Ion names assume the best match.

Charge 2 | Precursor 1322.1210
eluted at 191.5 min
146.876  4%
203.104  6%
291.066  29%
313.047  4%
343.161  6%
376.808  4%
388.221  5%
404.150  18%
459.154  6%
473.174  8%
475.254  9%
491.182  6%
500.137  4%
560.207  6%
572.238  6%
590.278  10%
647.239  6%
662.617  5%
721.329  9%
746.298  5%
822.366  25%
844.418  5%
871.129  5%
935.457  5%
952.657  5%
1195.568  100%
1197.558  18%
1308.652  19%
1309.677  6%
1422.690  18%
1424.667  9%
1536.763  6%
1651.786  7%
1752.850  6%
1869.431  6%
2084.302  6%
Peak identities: 1195.568 (y11), 822.366 (y8), 1308.652 (y12), 590.278 (y6), 721.329 (y7), 475.254 (y5), 1651.786 (y15), 1536.763 (y14), 1752.850 (y16), 935.457 (y9), 388.221 (y4)
Likeliest peptide: C[+57.0215]ELSSSVQTDIN[+0.9840]LPYLTMDSSGPK [90%]
Formula: C111H179N27O43S2; Monoisotopic mass: 2642.2092 Da; Mass error: +6.9 ppm; Intensity explained: 50%; Cleavages seen: 11 of 23; From protein: Stress-70 protein, mitochondrial (HSPA9, P38646); Residues whose order the peaks leave open: C1-Q8, I11-N12, P14-Y15, S21-K24

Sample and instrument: The sample analysed here came from Homo sapiens. Sample conditions: method: Q Exactive, LC-MS/MS. Digestion: trypsin. Frag. method: HCD.